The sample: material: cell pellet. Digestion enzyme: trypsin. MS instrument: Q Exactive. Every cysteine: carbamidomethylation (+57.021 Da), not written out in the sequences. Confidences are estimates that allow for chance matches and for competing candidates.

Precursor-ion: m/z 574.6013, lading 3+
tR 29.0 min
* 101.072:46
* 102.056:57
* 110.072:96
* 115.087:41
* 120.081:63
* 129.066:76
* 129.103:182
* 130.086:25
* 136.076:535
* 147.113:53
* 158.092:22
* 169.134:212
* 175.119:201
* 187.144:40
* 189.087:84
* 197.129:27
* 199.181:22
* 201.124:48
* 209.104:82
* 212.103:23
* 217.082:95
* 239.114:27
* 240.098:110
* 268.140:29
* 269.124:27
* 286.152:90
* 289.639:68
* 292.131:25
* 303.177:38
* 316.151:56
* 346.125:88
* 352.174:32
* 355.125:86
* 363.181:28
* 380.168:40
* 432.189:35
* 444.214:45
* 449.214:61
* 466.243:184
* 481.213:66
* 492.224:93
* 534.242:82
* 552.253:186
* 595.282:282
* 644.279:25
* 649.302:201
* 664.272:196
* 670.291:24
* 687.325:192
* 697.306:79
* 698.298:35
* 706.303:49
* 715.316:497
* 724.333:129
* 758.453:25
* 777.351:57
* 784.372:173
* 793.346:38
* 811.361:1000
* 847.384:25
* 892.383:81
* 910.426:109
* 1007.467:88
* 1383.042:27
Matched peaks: 175.119 (y1) | 303.177 (y2) | 466.243 (y3) | 595.282 (y4) | 724.333 (y5) | 811.361 (y6) | 910.426 (y7) | 1007.467 (y8) | 129.066 (b2) | 380.168 (b4) | 481.213 (b5) | 552.253 (b6) | 715.316 (b7) | 158.092 (y1-NH3) | 286.152 (y2-NH3) | 449.214 (y3-NH3) | 793.346 (y6-H2O) | 534.242 (b6-H2O) | 697.306 (b7-H2O) | 698.298 (b7-NH3) | 101.072 (a2) | 352.174 (a4) | 687.325 (a7) | 169.134 (int PV-CO) | 189.087 (int SE-CO) | 197.129 (int PV) | 217.082 (int SE) | 239.114 (int HT) | 292.131 (int YQ) | 316.151 (int VSE) | 346.125 (int SEE) | 102.056 (imm. E) | 110.072 (imm. H) | 136.076 (imm. Y)
Sequence: GANHTAYPVSEEYQR
Estimated confidence: confident
Alternatives: nothing close
Modified residues: none | Elemental formula: C74H108N22O26 | Precursor mass error: +0.9 ppm | Matched intensity: 71% | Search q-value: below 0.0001
Probably mixed in: EQDLGDEGMR (2+), giving 363.181 (y3) | 492.224 (y4) | 664.272 (y6) | 777.351 (y7) | 892.383 (y8)